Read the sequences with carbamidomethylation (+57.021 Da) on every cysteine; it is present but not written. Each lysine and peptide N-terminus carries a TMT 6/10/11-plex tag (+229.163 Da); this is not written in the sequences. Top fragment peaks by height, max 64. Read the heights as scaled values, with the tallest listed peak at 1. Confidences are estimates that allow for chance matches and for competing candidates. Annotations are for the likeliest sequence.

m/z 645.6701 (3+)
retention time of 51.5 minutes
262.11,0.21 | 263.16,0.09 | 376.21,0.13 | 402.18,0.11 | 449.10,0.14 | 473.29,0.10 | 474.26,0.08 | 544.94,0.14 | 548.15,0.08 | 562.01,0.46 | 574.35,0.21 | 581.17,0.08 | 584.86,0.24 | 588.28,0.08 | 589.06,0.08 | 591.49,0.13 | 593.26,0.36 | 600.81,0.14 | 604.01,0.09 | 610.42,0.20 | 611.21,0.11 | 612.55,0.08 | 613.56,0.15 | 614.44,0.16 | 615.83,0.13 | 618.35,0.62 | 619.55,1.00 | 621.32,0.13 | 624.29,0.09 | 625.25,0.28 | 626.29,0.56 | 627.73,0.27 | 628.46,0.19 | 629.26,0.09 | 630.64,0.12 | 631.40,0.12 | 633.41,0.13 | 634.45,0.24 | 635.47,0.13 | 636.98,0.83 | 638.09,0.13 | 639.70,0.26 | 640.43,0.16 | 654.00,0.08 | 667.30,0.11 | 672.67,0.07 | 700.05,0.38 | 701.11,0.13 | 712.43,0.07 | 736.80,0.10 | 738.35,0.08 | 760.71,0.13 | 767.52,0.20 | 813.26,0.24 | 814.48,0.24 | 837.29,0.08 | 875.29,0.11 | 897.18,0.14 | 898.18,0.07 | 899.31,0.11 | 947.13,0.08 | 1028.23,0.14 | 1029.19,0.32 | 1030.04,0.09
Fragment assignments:
* 402.18 = y3
* 449.10 = y7(2+)
* 562.01 = y9(2+)
* 588.28 = b8(2+)
* 618.35 = y10(2+)
* 636.98 = b9-H2O(2+)
* 767.52 = b11(2+)
Candidates, best first:
#1 LMPELPQHDQDNLR - 90%
Elemental formula: C80[13C]4H136N23[15N]O26S; Calculated monoisotopic mass: 1933.9883 Da; Mass error: +0.1 ppm; Explained intensity: 20%; Bond coverage: 5 of 13; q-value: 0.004; Source protein: E3 ubiquitin-protein ligase listerin (Ltn1, Q6A009); Organism: Mus musculus; Precursor neutral mass: 1933.988 Da

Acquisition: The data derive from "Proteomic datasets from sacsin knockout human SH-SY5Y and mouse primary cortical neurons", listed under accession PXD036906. Species: Mus musculus. The protease here was trypsin. Precursor fragmentation: CID. The fragment scans are low resolution (about ±0.5 m/z).